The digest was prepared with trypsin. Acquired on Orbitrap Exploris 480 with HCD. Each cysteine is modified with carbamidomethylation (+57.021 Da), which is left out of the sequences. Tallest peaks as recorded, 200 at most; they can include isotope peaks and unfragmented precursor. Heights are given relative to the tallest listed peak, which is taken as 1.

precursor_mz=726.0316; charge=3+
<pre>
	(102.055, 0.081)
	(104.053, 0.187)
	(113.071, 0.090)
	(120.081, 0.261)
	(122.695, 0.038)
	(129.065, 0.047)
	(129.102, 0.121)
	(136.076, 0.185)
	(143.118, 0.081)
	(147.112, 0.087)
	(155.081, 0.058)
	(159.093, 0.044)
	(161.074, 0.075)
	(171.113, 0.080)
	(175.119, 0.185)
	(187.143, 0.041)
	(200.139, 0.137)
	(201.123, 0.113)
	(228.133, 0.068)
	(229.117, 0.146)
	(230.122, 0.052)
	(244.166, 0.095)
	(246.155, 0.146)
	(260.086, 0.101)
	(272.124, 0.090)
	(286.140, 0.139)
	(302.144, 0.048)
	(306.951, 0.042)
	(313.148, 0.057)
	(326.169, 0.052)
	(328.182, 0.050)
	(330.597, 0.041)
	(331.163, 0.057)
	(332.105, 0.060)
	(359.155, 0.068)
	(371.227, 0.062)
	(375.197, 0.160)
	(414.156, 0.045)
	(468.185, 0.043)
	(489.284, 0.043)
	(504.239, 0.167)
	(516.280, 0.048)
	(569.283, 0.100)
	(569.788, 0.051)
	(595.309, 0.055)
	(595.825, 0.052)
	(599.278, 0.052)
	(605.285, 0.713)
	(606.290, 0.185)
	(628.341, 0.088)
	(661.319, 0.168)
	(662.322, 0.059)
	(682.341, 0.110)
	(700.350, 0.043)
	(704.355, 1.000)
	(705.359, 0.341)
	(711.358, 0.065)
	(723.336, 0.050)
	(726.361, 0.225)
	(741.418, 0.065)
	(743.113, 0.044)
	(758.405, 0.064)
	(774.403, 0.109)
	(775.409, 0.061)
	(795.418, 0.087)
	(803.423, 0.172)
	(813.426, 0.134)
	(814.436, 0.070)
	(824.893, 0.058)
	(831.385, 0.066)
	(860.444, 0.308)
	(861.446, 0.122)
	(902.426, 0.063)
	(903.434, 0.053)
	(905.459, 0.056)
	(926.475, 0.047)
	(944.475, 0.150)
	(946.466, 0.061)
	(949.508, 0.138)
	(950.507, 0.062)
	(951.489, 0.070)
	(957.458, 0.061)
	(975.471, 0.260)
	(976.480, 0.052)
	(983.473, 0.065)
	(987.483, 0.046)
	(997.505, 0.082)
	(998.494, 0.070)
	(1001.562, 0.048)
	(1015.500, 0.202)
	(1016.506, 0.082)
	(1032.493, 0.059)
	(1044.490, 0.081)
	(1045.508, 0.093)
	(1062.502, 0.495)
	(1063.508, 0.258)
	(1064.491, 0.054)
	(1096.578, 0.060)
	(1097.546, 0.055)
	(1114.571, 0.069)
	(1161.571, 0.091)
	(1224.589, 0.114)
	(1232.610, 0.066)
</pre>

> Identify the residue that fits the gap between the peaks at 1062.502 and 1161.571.
For a gap of 99.069, the match is valine (V), with residue mass 99.068.

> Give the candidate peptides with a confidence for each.
  LDGLAETLMAVSDGVVTEEAR [99%]

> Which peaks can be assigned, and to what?
y6 at 704.355; y5 at 605.285; y10 at 1062.502; y6 isotope at 705.359; y8 at 860.444; y9 at 975.471; y10 isotope at 1063.508; b10 at 1015.500; Imm-M at 104.053; y1 at 175.119; y5 isotope at 606.290; y7 at 803.423; y4 at 504.239; y3 at 375.197; b9 at 944.475; b2 at 229.117; y2 at 246.155; b3 at 286.140; b8 at 813.426; y8 isotope at 861.446; a2 at 201.123; int SDG at 260.086; y11 at 1161.571; int DGV at 272.124; b8-H2O at 795.418; b10-H2O at 997.505; b10 isotope at 1016.506; int GL-CO at 143.118; Imm-E at 102.055; y10-H2O at 1044.490; int GL at 171.113; b8 isotope at 814.436; b11 at 1114.571; int VSDG at 359.155; y12 at 1232.610; y9-H2O at 957.458; b11-H2O at 1096.578; b2 isotope at 230.122; y9 isotope at 976.480; b7 at 700.350

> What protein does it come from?
Cytochrome c-type biogenesis protein (cycH, Q1MJC9, Rhizobium johnstonii), residues 188 to 208 (shared; other genes: 9).

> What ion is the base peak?
The peak at m/z 704.355 is assigned to y6, which represents the last 6 residues (VTEEAR), charge 1+.